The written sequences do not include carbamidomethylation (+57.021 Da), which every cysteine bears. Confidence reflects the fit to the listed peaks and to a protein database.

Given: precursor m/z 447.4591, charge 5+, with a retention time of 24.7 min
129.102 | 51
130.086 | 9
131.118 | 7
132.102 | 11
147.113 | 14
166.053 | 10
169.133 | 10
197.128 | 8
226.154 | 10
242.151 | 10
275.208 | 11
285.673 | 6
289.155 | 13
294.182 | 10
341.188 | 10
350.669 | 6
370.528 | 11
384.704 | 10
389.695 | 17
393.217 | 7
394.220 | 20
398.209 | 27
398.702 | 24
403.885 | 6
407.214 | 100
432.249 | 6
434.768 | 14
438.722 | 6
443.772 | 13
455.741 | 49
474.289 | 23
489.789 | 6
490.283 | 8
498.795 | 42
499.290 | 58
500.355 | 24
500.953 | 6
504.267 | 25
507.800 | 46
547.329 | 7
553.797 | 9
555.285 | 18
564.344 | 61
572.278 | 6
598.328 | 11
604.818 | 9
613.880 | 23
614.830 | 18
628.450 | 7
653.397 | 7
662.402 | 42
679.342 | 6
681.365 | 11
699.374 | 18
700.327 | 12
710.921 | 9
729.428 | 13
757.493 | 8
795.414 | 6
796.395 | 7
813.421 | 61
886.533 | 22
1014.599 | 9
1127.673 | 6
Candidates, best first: {"LQREATNPPVIQEEKPKKK": "almost certain"}
Monoisotopic mass: 2232.2590 Da
Mass error: +0.0 ppm
Intensity explained: 78%
Cleavages seen: 14 of 18
Protein match: Protein disulfide-isomerase A3 (PDIA3, P30101)
Location: 480-498
Protein's organism: Homo sapiens
Measured neutral mass: 2232.259 Da
Order taken from the database: L1-Q2, R3-A5, P16-K17
Marked peaks: 129.102 y1-H2O | 130.086 y1-NH3 | 147.113 y1 | 169.133 int PV-CO | 197.128 int PV | 226.154 int KP | 242.151 b2 | 275.208 y2 | 294.182 int PPV | 341.188 b6-H2O++ | 398.209 b7-H2O++ | 398.702 b7-NH3++ | 407.214 b7++ | 434.768 y7-H2O++ | 443.772 y7++ | 455.741 b8++ | 474.289 y12+++ | 498.795 y8-H2O++ | 499.290 y8-NH3++ | 500.355 y4 | 504.267 b9++ | 507.800 y8++ | 553.797 b10++ | 564.344 y9++ | 598.328 b5 | 613.880 y10++ | 628.450 y5 | 653.397 y11-H2O++ | 662.402 y11++ | 681.365 b6-H2O | 699.374 b6 | 757.493 y6 | 795.414 b7-H2O | 796.395 b7-NH3 | 813.421 b7 | 886.533 y7 | 1014.599 y8 | 1127.673 y9

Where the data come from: The sample was taken from Homo sapiens. Fragmentation: HCD.